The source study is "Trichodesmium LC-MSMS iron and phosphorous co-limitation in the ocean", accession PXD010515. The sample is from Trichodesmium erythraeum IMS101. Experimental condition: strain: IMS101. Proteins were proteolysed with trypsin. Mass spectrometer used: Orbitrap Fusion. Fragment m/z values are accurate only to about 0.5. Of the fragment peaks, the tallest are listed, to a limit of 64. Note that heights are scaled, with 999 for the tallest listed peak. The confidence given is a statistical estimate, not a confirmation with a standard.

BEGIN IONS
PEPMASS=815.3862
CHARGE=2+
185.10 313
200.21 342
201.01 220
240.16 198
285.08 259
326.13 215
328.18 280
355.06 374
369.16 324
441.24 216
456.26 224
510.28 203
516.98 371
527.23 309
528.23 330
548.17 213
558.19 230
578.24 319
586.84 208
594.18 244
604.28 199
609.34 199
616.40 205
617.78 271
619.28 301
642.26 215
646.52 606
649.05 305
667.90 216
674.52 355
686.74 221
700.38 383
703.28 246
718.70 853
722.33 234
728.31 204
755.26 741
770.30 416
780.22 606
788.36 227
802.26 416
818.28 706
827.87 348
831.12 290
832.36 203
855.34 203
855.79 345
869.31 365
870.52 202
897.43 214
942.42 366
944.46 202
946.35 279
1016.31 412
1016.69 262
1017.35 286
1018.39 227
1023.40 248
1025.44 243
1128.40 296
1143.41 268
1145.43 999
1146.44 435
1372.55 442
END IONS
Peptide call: VGTPGSGFGAAGEGYFR [low, 60%]
Neutral mass: 1628.758 Da
Fragment ions: 728.31 [y6] | 1372.55 [y14] | 686.74 [y14^2] | 355.06 [b4] | 703.28 [b8] | 831.12 [b10] | 1145.43 [b14] | 240.16 [b3-H2O] | 528.23 [a7] | 1146.44 [b14+i]